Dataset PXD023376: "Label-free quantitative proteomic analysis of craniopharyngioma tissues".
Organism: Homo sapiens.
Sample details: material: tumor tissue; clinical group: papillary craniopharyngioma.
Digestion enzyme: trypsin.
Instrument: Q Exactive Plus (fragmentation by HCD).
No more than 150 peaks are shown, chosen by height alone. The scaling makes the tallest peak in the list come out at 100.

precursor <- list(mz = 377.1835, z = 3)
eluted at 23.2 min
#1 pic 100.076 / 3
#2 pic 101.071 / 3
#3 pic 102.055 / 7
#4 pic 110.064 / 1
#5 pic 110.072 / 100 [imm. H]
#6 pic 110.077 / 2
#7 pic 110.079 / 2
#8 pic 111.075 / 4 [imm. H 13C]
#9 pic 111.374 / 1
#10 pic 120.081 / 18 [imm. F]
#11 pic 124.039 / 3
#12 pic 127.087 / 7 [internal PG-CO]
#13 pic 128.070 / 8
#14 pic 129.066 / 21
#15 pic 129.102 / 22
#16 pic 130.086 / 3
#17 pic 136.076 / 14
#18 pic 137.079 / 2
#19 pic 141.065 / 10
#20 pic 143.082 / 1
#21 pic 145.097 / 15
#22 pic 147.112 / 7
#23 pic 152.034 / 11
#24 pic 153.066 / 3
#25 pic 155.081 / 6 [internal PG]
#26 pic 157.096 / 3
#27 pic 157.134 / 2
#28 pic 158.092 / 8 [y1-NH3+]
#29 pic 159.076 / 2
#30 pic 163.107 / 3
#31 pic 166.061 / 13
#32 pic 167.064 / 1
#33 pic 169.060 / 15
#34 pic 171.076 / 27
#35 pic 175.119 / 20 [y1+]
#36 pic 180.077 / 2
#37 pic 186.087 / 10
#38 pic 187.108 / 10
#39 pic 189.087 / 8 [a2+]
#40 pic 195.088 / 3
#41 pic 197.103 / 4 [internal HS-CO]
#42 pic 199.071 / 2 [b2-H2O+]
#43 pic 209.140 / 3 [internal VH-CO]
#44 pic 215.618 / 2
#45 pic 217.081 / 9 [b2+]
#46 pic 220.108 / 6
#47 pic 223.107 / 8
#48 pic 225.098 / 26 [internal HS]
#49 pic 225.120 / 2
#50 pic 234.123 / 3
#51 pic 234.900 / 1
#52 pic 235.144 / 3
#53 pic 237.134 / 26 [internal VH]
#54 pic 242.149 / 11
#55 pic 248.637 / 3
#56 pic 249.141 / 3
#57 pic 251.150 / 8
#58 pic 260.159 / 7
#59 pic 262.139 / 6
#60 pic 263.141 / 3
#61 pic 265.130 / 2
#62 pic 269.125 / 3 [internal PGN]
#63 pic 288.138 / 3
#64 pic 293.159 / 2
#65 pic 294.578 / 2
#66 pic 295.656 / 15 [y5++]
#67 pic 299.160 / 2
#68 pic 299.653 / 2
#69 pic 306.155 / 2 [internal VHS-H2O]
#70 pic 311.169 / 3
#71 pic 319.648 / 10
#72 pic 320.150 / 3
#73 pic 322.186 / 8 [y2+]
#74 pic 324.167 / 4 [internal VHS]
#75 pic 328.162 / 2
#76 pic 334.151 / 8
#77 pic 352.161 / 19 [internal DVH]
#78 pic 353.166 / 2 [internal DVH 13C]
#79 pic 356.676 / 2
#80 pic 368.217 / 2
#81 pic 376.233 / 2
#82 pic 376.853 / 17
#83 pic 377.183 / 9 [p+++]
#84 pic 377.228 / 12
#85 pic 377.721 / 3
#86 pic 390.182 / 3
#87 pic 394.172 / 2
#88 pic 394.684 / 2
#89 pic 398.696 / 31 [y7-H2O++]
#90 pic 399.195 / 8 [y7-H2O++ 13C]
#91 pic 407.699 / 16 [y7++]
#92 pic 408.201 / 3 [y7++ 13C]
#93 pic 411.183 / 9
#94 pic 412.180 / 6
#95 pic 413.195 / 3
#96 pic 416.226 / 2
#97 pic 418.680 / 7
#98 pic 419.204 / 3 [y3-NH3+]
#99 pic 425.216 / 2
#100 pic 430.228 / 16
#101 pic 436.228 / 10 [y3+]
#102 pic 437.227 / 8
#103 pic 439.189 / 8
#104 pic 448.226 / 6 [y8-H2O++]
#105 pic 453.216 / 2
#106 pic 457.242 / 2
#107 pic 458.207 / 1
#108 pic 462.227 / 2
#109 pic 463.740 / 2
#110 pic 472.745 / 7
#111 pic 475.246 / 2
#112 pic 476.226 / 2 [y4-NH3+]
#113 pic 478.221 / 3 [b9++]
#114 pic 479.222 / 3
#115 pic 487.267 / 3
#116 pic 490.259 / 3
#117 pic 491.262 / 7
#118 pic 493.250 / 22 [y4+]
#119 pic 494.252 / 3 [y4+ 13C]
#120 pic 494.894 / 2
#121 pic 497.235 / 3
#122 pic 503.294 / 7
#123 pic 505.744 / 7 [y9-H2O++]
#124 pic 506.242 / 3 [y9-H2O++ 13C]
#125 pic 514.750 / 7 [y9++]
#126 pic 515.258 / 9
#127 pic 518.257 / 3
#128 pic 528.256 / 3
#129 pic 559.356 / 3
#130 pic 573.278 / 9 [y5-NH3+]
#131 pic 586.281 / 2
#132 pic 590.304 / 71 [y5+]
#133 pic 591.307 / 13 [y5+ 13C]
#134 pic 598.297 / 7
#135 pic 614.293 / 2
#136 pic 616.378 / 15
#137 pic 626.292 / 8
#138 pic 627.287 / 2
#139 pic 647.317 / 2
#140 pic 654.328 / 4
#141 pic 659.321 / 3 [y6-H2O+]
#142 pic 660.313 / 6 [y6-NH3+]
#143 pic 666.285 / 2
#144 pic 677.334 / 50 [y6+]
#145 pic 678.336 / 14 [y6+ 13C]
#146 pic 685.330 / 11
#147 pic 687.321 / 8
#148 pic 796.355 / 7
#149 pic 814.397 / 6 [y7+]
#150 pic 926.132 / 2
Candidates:
* TDVHSPGNFR (99%)
Mods: none
Monoisotopic mass: 1128.5312 Da
Error: -2.3 ppm
Explained intensity: 51%
Backbone bonds with an ion: 9 of 9
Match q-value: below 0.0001
Species: Homo sapiens
Residues whose order the peaks leave open: none